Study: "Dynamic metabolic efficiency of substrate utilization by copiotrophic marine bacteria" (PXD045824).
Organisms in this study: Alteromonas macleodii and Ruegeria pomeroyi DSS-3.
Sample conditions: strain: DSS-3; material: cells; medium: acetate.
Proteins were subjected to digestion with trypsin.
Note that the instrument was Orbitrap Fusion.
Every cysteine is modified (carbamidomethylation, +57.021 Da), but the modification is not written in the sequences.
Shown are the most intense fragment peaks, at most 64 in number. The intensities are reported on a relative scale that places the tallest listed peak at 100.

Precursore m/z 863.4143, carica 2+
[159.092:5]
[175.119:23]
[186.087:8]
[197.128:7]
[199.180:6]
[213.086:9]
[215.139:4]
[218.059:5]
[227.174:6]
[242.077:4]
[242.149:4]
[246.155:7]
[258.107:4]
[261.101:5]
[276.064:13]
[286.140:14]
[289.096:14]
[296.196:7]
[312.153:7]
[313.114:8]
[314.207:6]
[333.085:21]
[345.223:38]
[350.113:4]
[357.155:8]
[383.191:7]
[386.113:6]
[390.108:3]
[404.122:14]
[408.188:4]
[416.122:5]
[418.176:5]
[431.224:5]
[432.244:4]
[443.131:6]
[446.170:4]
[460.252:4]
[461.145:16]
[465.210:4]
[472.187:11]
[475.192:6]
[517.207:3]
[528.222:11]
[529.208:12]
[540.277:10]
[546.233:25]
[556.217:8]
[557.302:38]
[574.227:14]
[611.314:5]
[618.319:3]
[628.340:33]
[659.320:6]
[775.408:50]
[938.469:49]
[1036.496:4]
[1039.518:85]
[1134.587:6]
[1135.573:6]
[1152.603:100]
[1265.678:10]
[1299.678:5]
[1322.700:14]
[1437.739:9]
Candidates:
1. AGCDGILTYFAPDVAR - 0.99
Molecular formula: C76H116N20O24S; Monoisotopic mass: 1724.8192 Da; From protein: Delta-aminolevulinic acid dehydratase (hemB, Q5LRP9); Protein positions: 313-328; Taxon: Ruegeria pomeroyi; Precursor neutral mass: 1724.814 Da; Order not fixed by the main ion series: A1-C3
Peak labels: 175.119 -> y1, 197.128 -> LT-H2O internal, 199.180 -> IL-CO internal, 213.086 -> PD internal, 215.139 -> LT internal, 218.059 -> GC internal, 227.174 -> IL internal, 246.155 -> y2, 261.101 -> a3, 276.064 -> CD internal, 286.140 -> DGI internal, 289.096 -> b3, 312.153 -> PDV internal, 333.085 -> GCD internal, 345.223 -> y3, 383.191 -> APDV internal, 386.113 -> b4-H2O, 390.108 -> GCDG internal, 404.122 -> b4, 443.131 -> b5-H2O, 446.170 -> CDGI internal, 460.252 -> y4, 461.145 -> b5, 540.277 -> y5-NH3, 546.233 -> a6, 556.217 -> b6-H2O, 557.302 -> y5, 574.227 -> b6, 611.314 -> y6-NH3, 628.340 -> y6, 775.408 -> y7, 938.469 -> y8, 1039.518 -> y9, 1134.587 -> y10-H2O, 1135.573 -> y10-NH3, 1152.603 -> y10, 1265.678 -> y11, 1322.700 -> y12, 1437.739 -> y13